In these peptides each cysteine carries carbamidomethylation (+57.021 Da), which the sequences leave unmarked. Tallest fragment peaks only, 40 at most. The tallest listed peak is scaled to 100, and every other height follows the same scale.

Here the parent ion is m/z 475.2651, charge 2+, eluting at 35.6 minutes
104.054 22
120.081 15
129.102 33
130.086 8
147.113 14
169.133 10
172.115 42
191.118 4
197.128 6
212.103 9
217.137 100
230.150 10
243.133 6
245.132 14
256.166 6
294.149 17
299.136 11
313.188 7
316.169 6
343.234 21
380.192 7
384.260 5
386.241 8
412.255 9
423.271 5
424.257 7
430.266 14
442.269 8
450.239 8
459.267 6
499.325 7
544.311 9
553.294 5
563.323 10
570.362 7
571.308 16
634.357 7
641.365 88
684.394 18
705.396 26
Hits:
1. MIAALGVM[Oxidation]K (confidence 99%)
Modifications: oxidation on M8; Monoisotopic mass: 948.5136 Da; Intensity explained: 49%; Cleavages seen: 6 of 8; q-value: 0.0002; Protein: Glycine reductase complex protein GrdC (grdC, S6A7X5); Neutral mass: 948.516 Da; Order not shown by the fragments: M1-I2, G6-V7
Peak assignments:
- 147.113: y1
- 294.149: y2
- 450.239: y4
- 563.323: y5
- 634.357: y6
- 705.396: y7
- 245.132: b2
- 316.169: b3
- 129.102: y1-H2O
- 130.086: y1-NH3
- 230.150: y2-CH4SO
- 386.241: y4-CH4SO
- 499.325: y5-CH4SO
- 570.362: y6-CH4SO
- 217.137: a2
- 256.166: int. IAA
- 313.188: int. AALG
- 104.054: immonium M
Further peaks fit a co-eluting peptide: AEKIELVPNSPVK, charge 3, m/z 475.28; its peaks: y3 343.234, y4 430.266, b4 442.269, y5 544.311, b5 571.308, y6 641.365, b6 684.394

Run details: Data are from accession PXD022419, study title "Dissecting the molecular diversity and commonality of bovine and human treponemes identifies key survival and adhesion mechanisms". Sample details: organism: Treponema pedis; material: cell pellet. Digest: trypsin. Tandem mass spectra were obtained on Q Exactive.